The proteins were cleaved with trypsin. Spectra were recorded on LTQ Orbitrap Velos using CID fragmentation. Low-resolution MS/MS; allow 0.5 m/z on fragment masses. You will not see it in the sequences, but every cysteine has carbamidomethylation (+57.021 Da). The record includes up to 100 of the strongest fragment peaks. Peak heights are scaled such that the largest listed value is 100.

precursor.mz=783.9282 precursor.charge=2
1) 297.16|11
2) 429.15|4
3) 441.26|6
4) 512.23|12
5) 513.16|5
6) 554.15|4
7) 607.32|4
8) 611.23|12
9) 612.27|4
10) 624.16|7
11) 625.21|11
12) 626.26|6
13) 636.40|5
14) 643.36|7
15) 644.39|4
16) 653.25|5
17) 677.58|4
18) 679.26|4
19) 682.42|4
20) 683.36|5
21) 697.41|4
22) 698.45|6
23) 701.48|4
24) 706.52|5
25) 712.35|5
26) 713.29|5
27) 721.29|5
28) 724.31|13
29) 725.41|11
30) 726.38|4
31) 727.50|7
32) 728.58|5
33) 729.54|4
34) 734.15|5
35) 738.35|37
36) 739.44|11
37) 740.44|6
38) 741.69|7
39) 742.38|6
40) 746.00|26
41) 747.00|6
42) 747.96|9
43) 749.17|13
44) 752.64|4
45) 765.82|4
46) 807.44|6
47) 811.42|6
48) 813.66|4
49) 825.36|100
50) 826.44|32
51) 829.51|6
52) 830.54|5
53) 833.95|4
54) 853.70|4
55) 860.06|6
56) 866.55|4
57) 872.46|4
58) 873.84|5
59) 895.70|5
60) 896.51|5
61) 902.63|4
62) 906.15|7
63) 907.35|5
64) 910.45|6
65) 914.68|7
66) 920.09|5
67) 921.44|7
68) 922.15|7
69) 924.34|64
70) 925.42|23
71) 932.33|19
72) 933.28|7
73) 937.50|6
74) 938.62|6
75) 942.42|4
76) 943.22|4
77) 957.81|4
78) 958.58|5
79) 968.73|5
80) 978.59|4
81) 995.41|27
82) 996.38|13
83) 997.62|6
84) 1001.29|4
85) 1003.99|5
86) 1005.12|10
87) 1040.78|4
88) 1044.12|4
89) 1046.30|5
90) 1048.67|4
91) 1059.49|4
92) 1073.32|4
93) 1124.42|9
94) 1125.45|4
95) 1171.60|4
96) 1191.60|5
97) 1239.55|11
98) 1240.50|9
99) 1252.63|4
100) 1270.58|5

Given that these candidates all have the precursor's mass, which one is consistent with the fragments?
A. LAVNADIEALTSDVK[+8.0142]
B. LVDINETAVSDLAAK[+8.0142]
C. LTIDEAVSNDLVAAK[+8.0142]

The answer is C. A count of matched b and y ions gives 4 for A, 7 for B and 15 for C.

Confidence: very high, 99%
Peak labels: y3 (297.16); b5-18 (554.15); y6-17 (607.32); y12-18(2+) (611.23); y6 (624.16); b6-18 (625.21); b6 (643.36); y7-17 (721.29); b7-18 (724.31); y7 (738.35); y7 M+1 (739.44); b7 (742.38); y8-18 (807.44); b8-18 (811.42); y8 (825.36); y8 M+1 (826.44); y9 (924.34); y10 (995.41); y10 M+1 (996.38); y11 (1124.42); y11 M+1 (1125.45); b11 (1171.60); y12 (1239.55); y12 M+1 (1240.50); b12-18 (1252.63); b12 (1270.58)